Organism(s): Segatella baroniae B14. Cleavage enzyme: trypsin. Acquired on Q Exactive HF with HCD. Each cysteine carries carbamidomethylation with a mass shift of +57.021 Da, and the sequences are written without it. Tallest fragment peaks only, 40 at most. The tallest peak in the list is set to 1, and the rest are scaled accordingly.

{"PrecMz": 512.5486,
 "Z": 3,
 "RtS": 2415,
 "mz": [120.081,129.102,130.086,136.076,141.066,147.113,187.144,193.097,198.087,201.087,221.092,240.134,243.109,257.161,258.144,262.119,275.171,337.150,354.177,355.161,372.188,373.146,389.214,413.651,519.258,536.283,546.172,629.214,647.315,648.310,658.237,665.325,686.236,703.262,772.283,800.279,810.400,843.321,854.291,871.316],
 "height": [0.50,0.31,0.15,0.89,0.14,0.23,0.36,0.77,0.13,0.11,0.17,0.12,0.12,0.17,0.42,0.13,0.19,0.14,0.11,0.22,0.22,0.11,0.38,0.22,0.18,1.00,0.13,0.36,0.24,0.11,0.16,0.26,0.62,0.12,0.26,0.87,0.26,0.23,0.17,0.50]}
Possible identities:
1. GYASPEGNAEFNQK with an aluminium ion in place of three protons (+23.958 Da) (unlocalised) (good)
Taxon: Segatella baroniae
Peak annotations: y4 at 536.28, imm Y at 136.08, b8 at 800.28, a2 at 193.10, b7 at 686.24, imm F at 120.08, b9 at 871.32, y2-NH3 at 258.14, y3 at 389.21, b6 at 629.21, y1-H2O at 129.10, y5 at 665.33, a8 at 772.28, y5-H2O at 647.32, a9 at 843.32, y1 at 147.11, y3-NH3 at 372.19, y2 at 275.17, y4-NH3 at 519.26, y2-H2O at 257.16, b2 at 221.09, b9-NH3 at 854.29, a7 at 658.24, y1-NH3 at 130.09, internal FN at 262.12, internal NQ at 243.11, internal AE at 201.09